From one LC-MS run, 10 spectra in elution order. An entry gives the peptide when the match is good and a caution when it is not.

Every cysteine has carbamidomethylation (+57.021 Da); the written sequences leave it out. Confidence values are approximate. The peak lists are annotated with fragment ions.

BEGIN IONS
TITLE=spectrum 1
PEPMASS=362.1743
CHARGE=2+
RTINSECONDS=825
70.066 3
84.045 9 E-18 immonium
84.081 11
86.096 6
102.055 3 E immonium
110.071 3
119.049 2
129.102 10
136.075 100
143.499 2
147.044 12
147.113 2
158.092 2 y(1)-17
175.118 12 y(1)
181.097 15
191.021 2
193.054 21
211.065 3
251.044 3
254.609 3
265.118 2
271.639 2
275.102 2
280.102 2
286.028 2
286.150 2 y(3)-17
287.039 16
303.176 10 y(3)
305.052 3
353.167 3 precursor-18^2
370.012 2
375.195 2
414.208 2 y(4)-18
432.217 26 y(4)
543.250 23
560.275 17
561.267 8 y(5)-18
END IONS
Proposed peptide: GSFEGAR, probability 65%

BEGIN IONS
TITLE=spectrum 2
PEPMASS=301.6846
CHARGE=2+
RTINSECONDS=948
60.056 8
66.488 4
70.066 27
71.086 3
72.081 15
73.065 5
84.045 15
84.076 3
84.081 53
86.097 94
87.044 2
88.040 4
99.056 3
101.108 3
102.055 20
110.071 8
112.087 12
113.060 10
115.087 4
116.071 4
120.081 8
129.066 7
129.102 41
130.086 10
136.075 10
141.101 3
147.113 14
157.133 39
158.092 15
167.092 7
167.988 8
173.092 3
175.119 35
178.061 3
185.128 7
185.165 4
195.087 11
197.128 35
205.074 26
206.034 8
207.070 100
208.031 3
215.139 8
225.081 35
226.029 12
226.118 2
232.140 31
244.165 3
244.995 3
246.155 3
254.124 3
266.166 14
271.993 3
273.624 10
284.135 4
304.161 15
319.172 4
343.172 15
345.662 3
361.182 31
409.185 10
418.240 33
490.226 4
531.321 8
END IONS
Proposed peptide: no reliable match

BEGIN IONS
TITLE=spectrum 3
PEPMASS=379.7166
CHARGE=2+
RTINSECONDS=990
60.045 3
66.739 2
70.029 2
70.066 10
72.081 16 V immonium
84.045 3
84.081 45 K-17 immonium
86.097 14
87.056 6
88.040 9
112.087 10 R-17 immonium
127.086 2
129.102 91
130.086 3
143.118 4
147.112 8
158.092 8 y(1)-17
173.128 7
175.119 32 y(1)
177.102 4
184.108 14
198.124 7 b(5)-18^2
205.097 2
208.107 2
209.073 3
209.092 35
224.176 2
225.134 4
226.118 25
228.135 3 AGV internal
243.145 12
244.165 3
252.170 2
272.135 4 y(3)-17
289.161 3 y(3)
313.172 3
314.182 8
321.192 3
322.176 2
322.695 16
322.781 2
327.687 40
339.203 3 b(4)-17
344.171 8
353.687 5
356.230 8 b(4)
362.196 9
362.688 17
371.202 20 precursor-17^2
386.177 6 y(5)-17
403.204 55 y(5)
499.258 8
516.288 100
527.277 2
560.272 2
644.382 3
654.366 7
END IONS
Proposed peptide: KAGVGGGGR, probability 40%

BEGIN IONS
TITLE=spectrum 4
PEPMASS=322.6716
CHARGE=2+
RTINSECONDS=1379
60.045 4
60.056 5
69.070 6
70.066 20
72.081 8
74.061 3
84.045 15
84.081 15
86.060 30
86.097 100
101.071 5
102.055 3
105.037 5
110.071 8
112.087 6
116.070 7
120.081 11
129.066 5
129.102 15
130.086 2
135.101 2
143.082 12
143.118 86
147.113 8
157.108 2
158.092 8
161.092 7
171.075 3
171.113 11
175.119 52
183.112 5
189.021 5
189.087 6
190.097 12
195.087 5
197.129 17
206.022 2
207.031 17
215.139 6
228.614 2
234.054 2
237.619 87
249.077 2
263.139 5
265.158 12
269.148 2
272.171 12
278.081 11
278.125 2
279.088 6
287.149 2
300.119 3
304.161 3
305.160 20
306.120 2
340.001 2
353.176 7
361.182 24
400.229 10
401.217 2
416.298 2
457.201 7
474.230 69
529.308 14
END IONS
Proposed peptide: not identified

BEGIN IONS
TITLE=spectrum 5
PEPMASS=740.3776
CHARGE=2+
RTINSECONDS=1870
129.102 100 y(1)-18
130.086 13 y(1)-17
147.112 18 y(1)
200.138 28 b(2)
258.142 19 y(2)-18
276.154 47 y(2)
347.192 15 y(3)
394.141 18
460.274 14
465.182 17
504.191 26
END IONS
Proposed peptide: KAQPAQPADEPAEK, probability 35%

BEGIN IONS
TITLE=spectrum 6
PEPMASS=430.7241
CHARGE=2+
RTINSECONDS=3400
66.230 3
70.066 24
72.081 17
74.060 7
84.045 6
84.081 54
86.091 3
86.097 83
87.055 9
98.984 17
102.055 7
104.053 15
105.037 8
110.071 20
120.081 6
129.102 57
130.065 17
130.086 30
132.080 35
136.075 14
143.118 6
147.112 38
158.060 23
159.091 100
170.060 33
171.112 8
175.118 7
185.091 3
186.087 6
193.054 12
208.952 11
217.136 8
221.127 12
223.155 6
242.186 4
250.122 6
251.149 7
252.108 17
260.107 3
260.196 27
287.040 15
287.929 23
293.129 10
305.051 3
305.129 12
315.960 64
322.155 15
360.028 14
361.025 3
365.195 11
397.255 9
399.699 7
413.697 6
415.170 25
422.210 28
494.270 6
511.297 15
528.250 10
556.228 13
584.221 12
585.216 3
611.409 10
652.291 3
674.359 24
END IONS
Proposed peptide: no confident match

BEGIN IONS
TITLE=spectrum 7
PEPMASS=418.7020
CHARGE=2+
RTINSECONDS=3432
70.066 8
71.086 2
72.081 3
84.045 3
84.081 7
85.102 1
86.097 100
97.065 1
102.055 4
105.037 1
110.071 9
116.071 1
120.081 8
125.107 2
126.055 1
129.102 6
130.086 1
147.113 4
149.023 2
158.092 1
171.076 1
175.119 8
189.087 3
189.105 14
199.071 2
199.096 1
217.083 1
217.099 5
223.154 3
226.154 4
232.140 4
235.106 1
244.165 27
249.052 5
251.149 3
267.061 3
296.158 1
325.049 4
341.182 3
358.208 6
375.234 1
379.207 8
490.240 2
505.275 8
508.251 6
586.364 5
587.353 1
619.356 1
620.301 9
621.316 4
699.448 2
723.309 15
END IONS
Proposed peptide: not identified

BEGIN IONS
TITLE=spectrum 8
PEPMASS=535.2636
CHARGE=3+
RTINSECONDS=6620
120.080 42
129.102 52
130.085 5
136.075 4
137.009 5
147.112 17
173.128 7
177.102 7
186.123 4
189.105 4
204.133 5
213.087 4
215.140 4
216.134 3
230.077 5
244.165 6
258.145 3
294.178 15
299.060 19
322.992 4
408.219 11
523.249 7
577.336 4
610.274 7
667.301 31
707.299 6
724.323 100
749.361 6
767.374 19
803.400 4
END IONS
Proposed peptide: no peptide assigned

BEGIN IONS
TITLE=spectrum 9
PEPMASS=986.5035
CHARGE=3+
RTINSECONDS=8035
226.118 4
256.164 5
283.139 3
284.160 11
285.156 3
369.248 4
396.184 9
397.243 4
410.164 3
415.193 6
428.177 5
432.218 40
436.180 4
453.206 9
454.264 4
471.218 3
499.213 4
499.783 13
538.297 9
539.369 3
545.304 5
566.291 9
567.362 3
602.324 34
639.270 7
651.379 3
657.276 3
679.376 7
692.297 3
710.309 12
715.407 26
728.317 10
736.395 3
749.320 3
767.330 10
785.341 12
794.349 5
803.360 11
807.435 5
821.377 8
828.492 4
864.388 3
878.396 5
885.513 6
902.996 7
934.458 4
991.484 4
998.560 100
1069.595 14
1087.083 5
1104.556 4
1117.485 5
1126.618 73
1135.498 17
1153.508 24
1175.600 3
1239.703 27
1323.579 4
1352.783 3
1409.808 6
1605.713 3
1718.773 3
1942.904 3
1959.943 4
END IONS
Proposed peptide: unknown

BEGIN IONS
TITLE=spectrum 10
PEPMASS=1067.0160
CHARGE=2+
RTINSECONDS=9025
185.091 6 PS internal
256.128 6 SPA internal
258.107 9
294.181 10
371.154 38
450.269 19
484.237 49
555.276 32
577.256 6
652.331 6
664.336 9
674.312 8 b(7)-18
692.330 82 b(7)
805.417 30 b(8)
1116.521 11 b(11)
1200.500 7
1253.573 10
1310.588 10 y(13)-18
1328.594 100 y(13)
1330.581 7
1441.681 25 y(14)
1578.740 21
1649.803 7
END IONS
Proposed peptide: ASGVTEFLSHSTSSQPSPASR, probability 60%

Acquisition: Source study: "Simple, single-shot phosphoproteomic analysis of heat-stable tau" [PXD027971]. Species in the dataset: Macaca mulatta and Rattus norvegicus. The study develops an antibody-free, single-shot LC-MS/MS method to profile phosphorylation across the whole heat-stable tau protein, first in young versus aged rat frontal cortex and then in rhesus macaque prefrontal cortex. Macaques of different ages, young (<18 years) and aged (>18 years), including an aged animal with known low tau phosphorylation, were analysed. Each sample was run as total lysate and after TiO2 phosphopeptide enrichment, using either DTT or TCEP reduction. Sample conditions: material: dorsolateral prefrontal cortex; time: 7 years of age; age group: young; extract: heat-stable fraction, total lysate (unenriched). Proteolytic enzyme: trypsin. Run on Q Exactive.